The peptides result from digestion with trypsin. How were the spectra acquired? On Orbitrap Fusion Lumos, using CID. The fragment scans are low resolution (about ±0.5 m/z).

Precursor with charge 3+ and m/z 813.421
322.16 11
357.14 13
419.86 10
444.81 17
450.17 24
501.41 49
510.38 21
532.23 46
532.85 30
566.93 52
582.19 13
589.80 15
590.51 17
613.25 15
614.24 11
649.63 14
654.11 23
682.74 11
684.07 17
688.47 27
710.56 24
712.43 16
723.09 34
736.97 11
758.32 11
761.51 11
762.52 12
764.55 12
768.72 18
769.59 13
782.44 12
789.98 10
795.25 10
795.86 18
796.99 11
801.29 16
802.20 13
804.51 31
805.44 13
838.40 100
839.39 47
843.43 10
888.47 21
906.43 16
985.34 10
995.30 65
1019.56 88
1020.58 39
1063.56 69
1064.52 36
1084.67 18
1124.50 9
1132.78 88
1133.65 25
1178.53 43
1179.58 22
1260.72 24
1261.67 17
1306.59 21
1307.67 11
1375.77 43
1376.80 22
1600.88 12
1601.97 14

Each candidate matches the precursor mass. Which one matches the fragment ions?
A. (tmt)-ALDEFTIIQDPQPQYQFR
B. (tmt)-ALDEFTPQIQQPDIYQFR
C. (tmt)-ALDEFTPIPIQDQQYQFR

(A)
Matched ions (b and y): 19 for A, 7 for B and 5 for C.

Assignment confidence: 0.99
Fragment ions: [(838.40, "y6"), (1132.78, "b17++ or b8"), (1019.56, "b7"), (1063.56, "y8"), (995.30, "b15++"), (501.41, "a3"), (839.39, "y6 M+1"), (532.23, "y8++"), (1375.77, "b10"), (1178.53, "y9"), (1020.58, "b7 M+1"), (1064.52, "y8 M+1"), (688.47, "b10++"), (1260.72, "b9"), (450.17, "y3"), (710.56, "y11++"), (654.11, "y10++"), (1179.58, "y9 M+1"), (1376.80, "b10 M+1"), (1306.59, "y10"), (888.47, "b6-H2O"), (1261.67, "b9 M+1"), (906.43, "b6"), (613.25, "y4"), (589.80, "y9++"), (1601.97, "b12 M+1"), (1600.88, "b12"), (322.16, "y2"), (736.97, "b11++"), (1307.67, "y10 M+1"), (419.86, "y6++")]